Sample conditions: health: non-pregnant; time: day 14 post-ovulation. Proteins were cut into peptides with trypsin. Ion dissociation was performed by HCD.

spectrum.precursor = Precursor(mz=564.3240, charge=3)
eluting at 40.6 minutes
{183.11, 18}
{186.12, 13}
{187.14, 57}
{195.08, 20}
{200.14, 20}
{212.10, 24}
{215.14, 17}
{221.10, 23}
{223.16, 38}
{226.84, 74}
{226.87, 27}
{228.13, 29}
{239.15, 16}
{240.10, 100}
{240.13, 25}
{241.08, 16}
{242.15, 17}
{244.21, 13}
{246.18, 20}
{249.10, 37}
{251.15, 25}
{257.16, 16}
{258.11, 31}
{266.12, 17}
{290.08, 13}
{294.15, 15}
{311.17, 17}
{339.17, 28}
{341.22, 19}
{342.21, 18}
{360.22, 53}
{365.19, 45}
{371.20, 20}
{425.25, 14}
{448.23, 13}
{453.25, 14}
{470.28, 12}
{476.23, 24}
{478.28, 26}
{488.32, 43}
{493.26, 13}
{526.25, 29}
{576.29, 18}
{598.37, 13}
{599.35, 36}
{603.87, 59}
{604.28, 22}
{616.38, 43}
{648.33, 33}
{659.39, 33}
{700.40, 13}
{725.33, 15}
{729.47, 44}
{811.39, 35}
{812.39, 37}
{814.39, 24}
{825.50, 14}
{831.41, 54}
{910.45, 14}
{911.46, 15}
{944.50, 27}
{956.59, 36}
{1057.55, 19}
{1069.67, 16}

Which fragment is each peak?
y2 = 246.18, y3 = 360.22, y4 = 488.32, y5 = 616.38, y6 = 729.47, y8 = 956.59, y9 = 1069.67, y10^2 = 603.87, b2 = 258.11, y3-18 = 342.21, y5-17 = 599.35, y8-17^2 = 470.28, y11-17^2 = 659.39, b2-18 = 240.10, b2-17 = 241.08, b3-18 = 339.17, b5-18 = 604.28, b7-18 = 831.41, b8-18 = 944.50, int(INL) = 341.22, int(VQH) = 365.19, int(QKN) = 371.20, int(VQHI) = 478.28

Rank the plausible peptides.
EQVQHINLLQKNVK - near certain

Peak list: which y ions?
y2, y3, y4, y5, y6, y8, y9 and y10.